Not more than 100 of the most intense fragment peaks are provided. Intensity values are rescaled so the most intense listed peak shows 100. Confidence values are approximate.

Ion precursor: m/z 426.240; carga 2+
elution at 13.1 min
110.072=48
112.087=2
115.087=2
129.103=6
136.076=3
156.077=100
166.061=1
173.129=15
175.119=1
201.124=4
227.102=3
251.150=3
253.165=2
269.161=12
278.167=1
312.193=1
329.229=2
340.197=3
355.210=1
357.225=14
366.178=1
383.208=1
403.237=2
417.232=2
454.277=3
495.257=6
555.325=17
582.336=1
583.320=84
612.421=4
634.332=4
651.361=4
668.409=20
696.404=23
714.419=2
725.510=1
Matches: {"NPKKDIH": "55%", "PERTVLH": "10%", "none of these": "35%"}
Annotated peaks for the leading candidate: y1+ +H (156.08) | y2+ +I (269.16) | b3+ +NPK (340.20) | b5+ +KD (583.32) | b6+ +I (696.40) | y2-H2O+ (251.15) | y3-H2O+ (366.18) | y4-NH3+ (495.26) | a5+ (555.33) | a6+ (668.41) | prec-H2O++ (417.23) | immonium H (110.07)

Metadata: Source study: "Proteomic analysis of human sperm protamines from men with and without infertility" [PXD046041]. Sampled organism(s): Homo sapiens. The sample: material: sperm; extract: acid-extracted protamines, gel bands of protamine 1 and 2. Digestion of the proteins employed chymotrypsin. Instrument | Orbitrap Fusion Lumos.